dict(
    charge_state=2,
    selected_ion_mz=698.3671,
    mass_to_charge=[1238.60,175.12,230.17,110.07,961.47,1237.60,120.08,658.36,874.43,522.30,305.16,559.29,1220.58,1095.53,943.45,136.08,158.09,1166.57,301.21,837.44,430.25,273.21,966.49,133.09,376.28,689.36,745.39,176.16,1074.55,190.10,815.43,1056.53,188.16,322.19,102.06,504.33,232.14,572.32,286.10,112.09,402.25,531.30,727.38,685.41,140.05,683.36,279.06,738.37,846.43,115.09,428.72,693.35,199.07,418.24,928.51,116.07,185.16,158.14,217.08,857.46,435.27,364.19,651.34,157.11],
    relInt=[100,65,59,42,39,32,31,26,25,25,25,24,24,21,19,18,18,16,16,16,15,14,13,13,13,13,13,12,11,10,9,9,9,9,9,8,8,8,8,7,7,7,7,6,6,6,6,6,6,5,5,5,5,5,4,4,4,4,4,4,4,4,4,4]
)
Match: (tmt)-AEEVSESIFR
Estimated confidence: 99%
Other candidates: none
Calculated mass: 1394.7244 Da
Error: -3.4 ppm
Matched intensity: 59%
Residues whose order the peaks leave open: none
Fragment annotation:
175.12,y(1)
322.19,y(2)
435.27,y(3)
522.30,y(4)
651.34,y(5)
738.37,y(6)
837.44,y(7)
966.49,y(8)
1095.53,y(9)
301.21,b(1)
430.25,b(2)
559.29,b(3)
658.36,b(4)
745.39,b(5)
874.43,b(6)
961.47,b(7)
1074.55,b(8)
157.11,y(1)-H2O
158.09,y(1)-NH3
305.16,y(2)-NH3
418.24,y(3)-NH3
727.38,b(5)-H2O
943.45,b(7)-H2O
1056.53,b(8)-H2O
273.21,a(1)
402.25,a(2)
531.30,a(3)
689.36,precursor-H2O²⁺
199.07,SE-H2O internal
217.08,SE internal
102.06,imm. E
112.09,imm. R-NH3
120.08,imm. F
230.17,whole tag

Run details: The origin of the sample is Nematostella vectensis. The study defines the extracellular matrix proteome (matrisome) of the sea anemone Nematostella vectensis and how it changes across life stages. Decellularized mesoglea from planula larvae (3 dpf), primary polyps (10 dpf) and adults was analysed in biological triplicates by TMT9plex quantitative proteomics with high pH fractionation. Recorded for this sample: material: decellularized mesoglea (extracellular matrix). Enzymatic digestion was performed using trypsin. Instrument = Q Exactive.